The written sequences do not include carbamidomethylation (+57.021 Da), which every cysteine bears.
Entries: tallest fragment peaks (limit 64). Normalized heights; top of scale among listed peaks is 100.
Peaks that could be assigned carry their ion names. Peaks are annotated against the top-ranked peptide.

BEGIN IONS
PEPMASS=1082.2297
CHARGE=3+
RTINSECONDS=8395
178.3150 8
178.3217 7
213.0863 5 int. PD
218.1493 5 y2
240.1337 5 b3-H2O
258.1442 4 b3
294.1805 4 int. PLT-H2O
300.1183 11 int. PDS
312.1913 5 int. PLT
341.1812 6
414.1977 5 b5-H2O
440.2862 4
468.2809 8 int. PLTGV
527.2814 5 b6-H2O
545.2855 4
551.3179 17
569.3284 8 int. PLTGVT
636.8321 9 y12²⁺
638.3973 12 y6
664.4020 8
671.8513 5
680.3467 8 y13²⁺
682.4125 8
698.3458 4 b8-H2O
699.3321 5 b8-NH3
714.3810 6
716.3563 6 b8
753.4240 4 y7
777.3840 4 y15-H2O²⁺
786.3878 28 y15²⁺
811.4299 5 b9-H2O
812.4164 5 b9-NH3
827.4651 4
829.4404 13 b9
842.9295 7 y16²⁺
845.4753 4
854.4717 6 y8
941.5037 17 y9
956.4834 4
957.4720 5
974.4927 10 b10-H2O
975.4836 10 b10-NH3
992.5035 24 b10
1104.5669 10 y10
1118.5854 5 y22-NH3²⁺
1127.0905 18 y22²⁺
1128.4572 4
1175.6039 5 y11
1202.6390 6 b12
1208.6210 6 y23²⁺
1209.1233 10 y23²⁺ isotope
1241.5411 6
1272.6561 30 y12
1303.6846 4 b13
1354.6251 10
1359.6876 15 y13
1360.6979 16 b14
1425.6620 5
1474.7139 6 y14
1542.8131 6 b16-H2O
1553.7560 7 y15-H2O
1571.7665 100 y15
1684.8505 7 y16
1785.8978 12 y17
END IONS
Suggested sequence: LSGSSLGNLYPLTGVTLPDSPAYSTDGHLIAK
Assignment confidence: 0.99
Could also be: -
Modified residues: none
Formula: C145H230N36O48
Share of listed intensity explained: 81%
Backbone bonds with an ion: 20 of 31
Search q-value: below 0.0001
Order not fixed by the main ion series: L1-G3, S4-N8, P11-L12, G27-I30, A31-K32

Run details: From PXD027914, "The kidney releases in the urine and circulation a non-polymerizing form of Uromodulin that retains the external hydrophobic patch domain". Recorded for this sample: organism: Homo sapiens; method: Orbitrap Fusion Lumos, trypsin digest, EThcD. Protein digestion was performed with trypsin. Fragmented using HCD.